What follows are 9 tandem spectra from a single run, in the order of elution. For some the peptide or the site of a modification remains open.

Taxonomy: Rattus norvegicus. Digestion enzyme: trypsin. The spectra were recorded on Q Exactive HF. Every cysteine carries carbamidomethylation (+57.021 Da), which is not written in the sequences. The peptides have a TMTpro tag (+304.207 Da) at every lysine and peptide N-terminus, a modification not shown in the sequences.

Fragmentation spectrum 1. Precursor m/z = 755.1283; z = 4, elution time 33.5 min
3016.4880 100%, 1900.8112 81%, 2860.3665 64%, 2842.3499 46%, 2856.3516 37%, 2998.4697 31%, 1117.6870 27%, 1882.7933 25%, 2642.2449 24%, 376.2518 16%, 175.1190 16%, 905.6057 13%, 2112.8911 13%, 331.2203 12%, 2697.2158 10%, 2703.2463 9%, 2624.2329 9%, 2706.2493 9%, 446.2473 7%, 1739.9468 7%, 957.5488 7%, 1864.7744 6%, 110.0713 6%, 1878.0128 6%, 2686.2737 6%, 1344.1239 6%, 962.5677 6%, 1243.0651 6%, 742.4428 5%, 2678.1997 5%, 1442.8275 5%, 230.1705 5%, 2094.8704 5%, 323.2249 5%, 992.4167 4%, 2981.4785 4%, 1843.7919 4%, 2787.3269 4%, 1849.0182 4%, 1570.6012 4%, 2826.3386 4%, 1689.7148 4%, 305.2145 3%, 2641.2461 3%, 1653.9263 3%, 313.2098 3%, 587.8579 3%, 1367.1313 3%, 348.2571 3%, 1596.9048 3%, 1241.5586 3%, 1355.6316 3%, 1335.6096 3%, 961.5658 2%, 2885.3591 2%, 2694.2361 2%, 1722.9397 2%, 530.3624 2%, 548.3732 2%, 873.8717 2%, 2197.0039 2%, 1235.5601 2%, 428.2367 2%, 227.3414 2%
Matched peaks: 175.1190 (y1), 331.2203 (y2), 446.2473 (y3), 1689.7148 (y17), 873.8717 (y18++), 1843.7919 (y19), 1900.8112 (y20), 2112.8911 (y22), 2642.2449 (y24), 376.2518 (b1), 905.6057 (b3), 1117.6870 (b5), 587.8579 (b6++), 1442.8275 (b10), 1596.9048 (b12), 1653.9263 (b13), 1878.0128 (b15), 313.2098 (y2-H2O), 428.2367 (y3-H2O), 992.4167 (y9-NH3), 1882.7933 (y20-H2O), 2094.8704 (y22-H2O), 2624.2329 (y24-H2O), 1722.9397 (b14-H2O), 2826.3386 (b24-NH3), 348.2571 (a1), 530.3624 (internal PK), 742.4428 (internal PKPD), 110.0713 (imm. H), 305.2145 (intact tag)
Putative peptide: APKPDGPGGGPGGSHMGGNYGDDRR
Reliability: secure, 99%
Next best: n/a
Elemental formula: C114[13C]14H199N37[15N]4O41S; Precursor mass error: +0.7 ppm; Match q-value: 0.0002; Order taken from the database: P2-K3, P4-D5, P11-G12, S14-H15, M16-D22

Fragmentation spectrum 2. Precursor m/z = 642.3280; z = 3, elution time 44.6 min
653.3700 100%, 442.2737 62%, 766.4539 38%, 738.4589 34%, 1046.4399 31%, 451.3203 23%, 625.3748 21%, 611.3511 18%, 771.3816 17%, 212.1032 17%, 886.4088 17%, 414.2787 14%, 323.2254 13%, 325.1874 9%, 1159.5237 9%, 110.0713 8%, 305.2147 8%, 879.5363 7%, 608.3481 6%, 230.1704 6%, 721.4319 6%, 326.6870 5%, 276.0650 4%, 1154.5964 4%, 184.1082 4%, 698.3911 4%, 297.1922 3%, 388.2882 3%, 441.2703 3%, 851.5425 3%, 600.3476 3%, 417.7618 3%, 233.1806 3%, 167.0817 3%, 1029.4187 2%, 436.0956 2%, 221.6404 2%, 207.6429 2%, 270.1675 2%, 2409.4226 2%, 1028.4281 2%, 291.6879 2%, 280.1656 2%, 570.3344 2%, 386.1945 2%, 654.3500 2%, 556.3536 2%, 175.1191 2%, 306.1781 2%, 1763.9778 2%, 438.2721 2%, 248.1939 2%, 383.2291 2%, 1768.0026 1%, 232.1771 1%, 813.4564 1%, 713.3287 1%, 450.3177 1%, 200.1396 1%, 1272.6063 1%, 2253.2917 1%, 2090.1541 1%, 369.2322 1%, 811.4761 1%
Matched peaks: 451.3203 (y1), 611.3511 (y2), 306.1781 (y2++), 771.3816 (y3), 386.1945 (y3++), 886.4088 (y4), 1046.4399 (y5), 1159.5237 (y6), 1272.6063 (y7), 442.2737 (b1), 221.6404 (b1++), 270.1675 (b2++), 653.3700 (b3), 766.4539 (b4), 879.5363 (b5), 1154.5964 (b7), 1028.4281 (y5-H2O), 1029.4187 (y5-NH3), 414.2787 (a1), 625.3748 (a3), 738.4589 (a4), 851.5425 (a5), 184.1082 (internal PN-CO), 212.1032 (internal PN), 276.0650 (internal CD), 325.1874 (internal PNI), 436.0956 (internal CDC), 438.2721 (internal PNII), 713.3287 (internal PNIICD), 110.0713 (imm. H), 305.2147 (intact tag)
Putative peptide: HPNIICDCCK
Reliability: secure, 99%
Next best: n/a
Elemental formula: C68[13C]14H135N19[15N]4O23S3; Precursor mass error: +0.4 ppm; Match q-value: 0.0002; Order taken from the database: none

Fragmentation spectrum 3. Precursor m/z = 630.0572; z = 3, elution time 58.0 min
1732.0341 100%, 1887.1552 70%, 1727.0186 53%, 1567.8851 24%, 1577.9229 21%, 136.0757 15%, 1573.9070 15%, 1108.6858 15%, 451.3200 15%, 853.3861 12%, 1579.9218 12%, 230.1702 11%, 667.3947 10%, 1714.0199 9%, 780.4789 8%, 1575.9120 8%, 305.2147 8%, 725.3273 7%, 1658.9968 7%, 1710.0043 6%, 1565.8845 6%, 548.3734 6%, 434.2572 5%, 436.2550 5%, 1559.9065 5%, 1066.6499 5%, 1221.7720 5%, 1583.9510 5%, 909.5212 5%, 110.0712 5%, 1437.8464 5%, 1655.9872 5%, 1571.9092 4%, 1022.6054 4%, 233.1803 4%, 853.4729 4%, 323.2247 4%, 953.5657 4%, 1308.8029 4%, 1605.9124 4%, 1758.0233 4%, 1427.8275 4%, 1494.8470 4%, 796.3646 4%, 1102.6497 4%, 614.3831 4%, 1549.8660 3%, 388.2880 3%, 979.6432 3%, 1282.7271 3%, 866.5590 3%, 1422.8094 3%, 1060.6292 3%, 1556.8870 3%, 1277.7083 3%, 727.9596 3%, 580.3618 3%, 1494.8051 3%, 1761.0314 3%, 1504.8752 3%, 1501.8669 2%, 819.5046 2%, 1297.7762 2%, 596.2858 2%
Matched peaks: 451.3200 (y1), 580.3618 (y2), 667.3947 (y3), 780.4789 (y4), 909.5212 (y5), 1022.6054 (y6), 727.9596 (y7++), 434.2572 (b1), 866.5590 (b2), 979.6432 (b3), 1108.6858 (b4), 1221.7720 (b5), 1308.8029 (b6), 1437.8464 (b7), 305.2147 (intact tag)
Putative peptide: EKLELSEK
Reliability: probable, 90%
Next best: n/a
Elemental formula: C66[13C]21H149N13[15N]6O25; Precursor mass error: -0.0 ppm; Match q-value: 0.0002; Order taken from the database: none

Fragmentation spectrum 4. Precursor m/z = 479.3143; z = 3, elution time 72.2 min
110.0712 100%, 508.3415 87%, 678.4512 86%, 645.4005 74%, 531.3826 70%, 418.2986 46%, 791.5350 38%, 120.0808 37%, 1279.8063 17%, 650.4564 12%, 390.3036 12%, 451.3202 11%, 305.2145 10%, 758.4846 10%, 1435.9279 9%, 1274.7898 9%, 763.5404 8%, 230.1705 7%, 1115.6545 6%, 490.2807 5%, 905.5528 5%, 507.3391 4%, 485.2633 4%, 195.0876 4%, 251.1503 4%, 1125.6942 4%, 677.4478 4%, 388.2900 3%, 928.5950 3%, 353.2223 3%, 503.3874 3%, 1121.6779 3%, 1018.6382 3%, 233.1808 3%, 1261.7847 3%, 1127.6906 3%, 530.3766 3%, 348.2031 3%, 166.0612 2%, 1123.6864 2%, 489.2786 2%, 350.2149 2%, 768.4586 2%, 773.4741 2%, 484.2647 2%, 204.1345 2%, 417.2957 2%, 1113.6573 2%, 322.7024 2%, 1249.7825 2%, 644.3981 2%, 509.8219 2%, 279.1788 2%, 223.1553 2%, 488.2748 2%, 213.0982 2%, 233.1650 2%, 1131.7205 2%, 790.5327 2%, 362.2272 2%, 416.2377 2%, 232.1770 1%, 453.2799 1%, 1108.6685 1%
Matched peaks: 451.3202 (y1), 508.3415 (y2), 645.4005 (y3), 758.4846 (y4), 905.5528 (y5), 453.2799 (y5++), 1018.6382 (y6), 509.8219 (y6++), 418.2986 (b1), 531.3826 (b2), 678.4512 (b3), 791.5350 (b4), 928.5950 (b5), 390.3036 (a1), 503.3874 (a2), 650.4564 (a3), 763.5404 (a4), 1435.9279 (prec), 195.0876 (internal HG), 223.1553 (internal LH-CO), 251.1503 (internal LH), 110.0712 (imm. H), 120.0808 (imm. F), 305.2145 (intact tag)
Putative peptide: IIFLHGK
Reliability: probable, 90%
Next best: LLFLHGK, outside chance, 10%
The I/L forms fit the peaks equally well.
Elemental formula: C57[13C]14H116N12[15N]4O14; Precursor mass error: +0.2 ppm; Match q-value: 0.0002; Order taken from the database: none

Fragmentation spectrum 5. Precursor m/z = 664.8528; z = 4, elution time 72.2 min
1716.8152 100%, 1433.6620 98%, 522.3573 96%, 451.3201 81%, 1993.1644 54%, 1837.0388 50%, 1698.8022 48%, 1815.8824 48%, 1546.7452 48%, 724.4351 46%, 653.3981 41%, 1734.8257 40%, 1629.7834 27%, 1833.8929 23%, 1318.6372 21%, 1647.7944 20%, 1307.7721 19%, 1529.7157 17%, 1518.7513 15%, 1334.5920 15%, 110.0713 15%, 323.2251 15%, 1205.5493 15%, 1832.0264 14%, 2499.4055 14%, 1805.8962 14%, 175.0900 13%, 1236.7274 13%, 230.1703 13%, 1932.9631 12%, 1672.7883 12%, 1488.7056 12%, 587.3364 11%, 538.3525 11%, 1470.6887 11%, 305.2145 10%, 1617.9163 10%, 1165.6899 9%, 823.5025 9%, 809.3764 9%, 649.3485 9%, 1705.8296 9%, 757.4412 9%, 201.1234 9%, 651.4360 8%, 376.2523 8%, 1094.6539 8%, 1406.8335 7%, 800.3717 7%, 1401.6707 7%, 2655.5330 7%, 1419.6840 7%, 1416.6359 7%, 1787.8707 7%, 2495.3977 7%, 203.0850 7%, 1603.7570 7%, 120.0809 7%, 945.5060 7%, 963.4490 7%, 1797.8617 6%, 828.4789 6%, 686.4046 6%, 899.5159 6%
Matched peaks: 451.3201 (y1), 522.3573 (y2), 653.3981 (y3), 724.4351 (y4), 823.5025 (y5), 1318.6372 (b8), 1433.6620 (b9), 1546.7452 (b10), 1647.7944 (b11), 1734.8257 (b12), 1833.8929 (b13), 1932.9631 (b14), 1416.6359 (b9-NH3), 1529.7157 (b10-NH3), 1629.7834 (b11-H2O), 1716.8152 (b12-H2O), 1815.8824 (b13-H2O), 1518.7513 (a10), 1805.8962 (a13), 175.0900 (internal AM-CO), 203.0850 (internal AM), 110.0713 (imm. H), 305.2145 (intact tag)
Putative peptide: VENQHDYQDITSVVAMAK
Reliability: secure, 99%
Next best: n/a
Elemental formula: C103[13C]14H188N26[15N]4O37S; Precursor mass error: -0.1 ppm; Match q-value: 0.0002; Order taken from the database: V1-Q8

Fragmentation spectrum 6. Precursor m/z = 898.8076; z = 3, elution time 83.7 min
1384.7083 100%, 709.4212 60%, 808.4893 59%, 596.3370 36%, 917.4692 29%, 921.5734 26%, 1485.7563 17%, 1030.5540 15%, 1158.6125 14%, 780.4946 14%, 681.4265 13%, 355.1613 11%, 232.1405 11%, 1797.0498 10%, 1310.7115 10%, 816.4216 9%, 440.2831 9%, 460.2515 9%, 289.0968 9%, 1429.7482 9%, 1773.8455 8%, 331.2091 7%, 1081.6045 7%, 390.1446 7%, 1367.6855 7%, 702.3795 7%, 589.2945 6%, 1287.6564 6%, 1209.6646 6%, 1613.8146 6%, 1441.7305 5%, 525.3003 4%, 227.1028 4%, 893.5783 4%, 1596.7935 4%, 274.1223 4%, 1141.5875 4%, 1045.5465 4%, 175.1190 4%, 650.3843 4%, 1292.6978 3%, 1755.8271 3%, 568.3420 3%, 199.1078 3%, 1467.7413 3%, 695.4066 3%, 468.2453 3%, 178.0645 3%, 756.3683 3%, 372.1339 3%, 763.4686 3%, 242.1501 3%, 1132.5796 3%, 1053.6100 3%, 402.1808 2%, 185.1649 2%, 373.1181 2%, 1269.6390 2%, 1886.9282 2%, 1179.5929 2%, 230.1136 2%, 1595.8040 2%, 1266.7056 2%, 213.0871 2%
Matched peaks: 175.1190 (y1), 232.1405 (y2), 331.2091 (y3), 460.2515 (y4), 589.2945 (y5), 702.3795 (y6), 816.4216 (y7), 917.4692 (y8), 1030.5540 (y9), 1158.6125 (y10), 1287.6564 (y11), 1384.7083 (y12), 1485.7563 (y13), 1613.8146 (y14), 1773.8455 (y15), 1886.9282 (y16), 525.3003 (b2), 596.3370 (b3), 709.4212 (b4), 808.4893 (b5), 921.5734 (b6), 1081.6045 (b7), 1209.6646 (b8), 1310.7115 (b9), 1141.5875 (y10-NH3), 1269.6390 (y11-H2O), 1367.6855 (y12-NH3), 1467.7413 (y13-H2O), 1595.8040 (y14-H2O), 1596.7935 (y14-NH3), 1755.8271 (y15-H2O), 1292.6978 (b9-H2O), 440.2831 (a1), 568.3420 (a3), 681.4265 (a4), 780.4946 (a5), 893.5783 (a6), 1053.6100 (a7), 199.1078 (internal TP), 227.1028 (internal PE), 230.1136 (internal QT), 242.1501 (internal QI), 274.1223 (internal IC), 289.0968 (internal CQ), 355.1613 (internal PEQ), 372.1339 (internal CQT-H2O), 390.1446 (internal CQT), 402.1808 (internal ICQ), 468.2453 (internal PEQI)
Putative peptide: YGALVICQTPEQITNLEEVGR
Reliability: secure, 99%
Next best: n/a
Elemental formula: C111[13C]7H193N29[15N]2O38S; Precursor mass error: -0.3 ppm; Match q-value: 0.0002; Order taken from the database: Y1-G2

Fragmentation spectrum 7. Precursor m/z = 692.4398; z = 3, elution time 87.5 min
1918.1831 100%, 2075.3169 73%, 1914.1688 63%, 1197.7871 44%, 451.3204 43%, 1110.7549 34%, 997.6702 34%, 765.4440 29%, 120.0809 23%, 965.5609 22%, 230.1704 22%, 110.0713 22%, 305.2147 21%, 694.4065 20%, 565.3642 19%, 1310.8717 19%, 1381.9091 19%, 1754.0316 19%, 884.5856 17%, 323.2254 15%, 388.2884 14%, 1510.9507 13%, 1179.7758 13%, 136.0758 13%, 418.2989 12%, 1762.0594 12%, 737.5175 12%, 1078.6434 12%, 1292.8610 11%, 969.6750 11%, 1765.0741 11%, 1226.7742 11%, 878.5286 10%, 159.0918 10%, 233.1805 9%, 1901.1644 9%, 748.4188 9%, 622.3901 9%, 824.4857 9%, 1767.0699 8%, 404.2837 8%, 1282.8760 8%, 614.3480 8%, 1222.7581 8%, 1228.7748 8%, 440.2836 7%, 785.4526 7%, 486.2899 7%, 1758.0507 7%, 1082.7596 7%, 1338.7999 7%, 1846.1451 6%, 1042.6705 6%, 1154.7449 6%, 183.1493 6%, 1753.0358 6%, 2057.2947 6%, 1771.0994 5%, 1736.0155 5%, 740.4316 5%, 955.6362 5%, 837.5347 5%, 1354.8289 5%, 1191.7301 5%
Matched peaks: 451.3204 (y1), 565.3642 (y2), 694.4065 (y3), 765.4440 (y4), 878.5286 (y5), 965.5609 (y6), 1078.6434 (y7), 1191.7301 (y8), 1338.7999 (y9), 737.5175 (b1), 884.5856 (b2), 997.6702 (b3), 1110.7549 (b4), 1197.7871 (b5), 1310.8717 (b6), 1381.9091 (b7), 1510.9507 (b8), 748.4188 (y4-NH3), 1179.7758 (b5-H2O), 1292.8610 (b6-H2O), 969.6750 (a3), 1082.7596 (a4), 1282.8760 (a6), 2075.3169 (prec), 120.0809 (imm. F), 305.2147 (intact tag)
Putative peptide: KFLLSLAENK
Reliability: secure, 99%
Next best: n/a
Elemental formula: C78[13C]21H166N16[15N]6O24; Precursor mass error: +0.2 ppm; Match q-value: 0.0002; Order taken from the database: none

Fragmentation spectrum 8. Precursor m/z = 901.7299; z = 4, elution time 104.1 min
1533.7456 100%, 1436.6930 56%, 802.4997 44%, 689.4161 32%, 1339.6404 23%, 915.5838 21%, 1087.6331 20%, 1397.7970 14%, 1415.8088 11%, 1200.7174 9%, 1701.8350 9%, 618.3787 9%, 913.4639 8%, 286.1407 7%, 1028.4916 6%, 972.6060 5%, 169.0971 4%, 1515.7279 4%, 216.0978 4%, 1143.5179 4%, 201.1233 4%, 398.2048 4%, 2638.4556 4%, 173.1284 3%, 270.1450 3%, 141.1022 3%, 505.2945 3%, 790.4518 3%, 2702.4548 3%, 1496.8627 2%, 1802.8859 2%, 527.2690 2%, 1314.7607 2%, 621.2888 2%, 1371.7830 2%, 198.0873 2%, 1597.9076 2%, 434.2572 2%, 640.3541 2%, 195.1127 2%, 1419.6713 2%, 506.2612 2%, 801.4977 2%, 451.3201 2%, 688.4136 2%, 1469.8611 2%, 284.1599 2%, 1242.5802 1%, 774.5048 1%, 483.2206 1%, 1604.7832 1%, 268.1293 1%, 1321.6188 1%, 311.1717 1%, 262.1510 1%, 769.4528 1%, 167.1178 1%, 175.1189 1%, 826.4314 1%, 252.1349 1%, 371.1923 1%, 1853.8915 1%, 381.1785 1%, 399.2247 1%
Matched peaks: 175.1189 (y1), 262.1510 (y2), 527.2690 (y4), 640.3541 (y5), 826.4314 (y6), 913.4639 (y7), 1028.4916 (y8), 1143.5179 (y9), 1242.5802 (y10), 1339.6404 (y11), 1436.6930 (y12), 1533.7456 (y13), 1604.7832 (y14), 1701.8350 (y15), 1802.8859 (y16), 434.2572 (b1), 505.2945 (b2), 618.3787 (b3), 689.4161 (b4), 802.4997 (b5), 915.5838 (b6), 972.6060 (b7), 1087.6331 (b8), 1200.7174 (b9), 1314.7607 (b10), 1415.8088 (b11), 1321.6188 (y11-H2O), 1419.6713 (y12-NH3), 1515.7279 (y13-H2O), 1397.7970 (b11-H2O), 1496.8627 (b12-H2O), 1597.9076 (b13-H2O), 774.5048 (a5), 141.1022 (internal PA-CO), 167.1178 (internal PP-CO), 169.0971 (internal PA), 173.1284 (internal TV-CO), 195.1127 (internal PP), 198.0873 (internal NT-H2O), 201.1233 (internal TV), 216.0978 (internal NT), 252.1349 (internal TPA-H2O), 270.1450 (internal TPA), 286.1407 (internal IGD), 399.2247 (internal IIGD), 506.2612 (internal PPPVD), 621.2888 (internal PPPVDD)
Putative peptide: EALAIIGDINTVTVSTPAPPPVDDSWLQHSR
Reliability: secure, 99%
Next best: n/a
Elemental formula: C154[13C]7H256N40[15N]2O51; Precursor mass error: -0.0 ppm; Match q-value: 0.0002; Order taken from the database: V12-S15, Q28-H29

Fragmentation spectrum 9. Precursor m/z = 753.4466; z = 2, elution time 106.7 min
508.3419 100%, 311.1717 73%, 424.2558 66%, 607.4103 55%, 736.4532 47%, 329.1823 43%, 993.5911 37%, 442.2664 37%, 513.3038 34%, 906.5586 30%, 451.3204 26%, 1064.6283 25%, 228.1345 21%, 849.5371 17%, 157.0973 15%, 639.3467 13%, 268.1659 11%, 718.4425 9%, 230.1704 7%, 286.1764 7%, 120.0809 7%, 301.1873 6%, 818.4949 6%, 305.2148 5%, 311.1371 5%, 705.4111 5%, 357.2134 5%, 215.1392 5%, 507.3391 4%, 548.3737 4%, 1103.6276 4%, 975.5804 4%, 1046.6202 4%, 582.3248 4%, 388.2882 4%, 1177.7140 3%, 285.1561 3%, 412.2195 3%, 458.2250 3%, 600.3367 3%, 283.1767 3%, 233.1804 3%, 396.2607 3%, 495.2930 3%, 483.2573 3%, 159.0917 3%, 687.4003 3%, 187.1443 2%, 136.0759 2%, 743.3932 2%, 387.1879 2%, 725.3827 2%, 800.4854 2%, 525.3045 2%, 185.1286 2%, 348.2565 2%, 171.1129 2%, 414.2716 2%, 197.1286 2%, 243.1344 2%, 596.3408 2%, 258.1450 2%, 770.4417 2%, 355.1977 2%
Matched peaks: no assignments
Putative peptide: unknown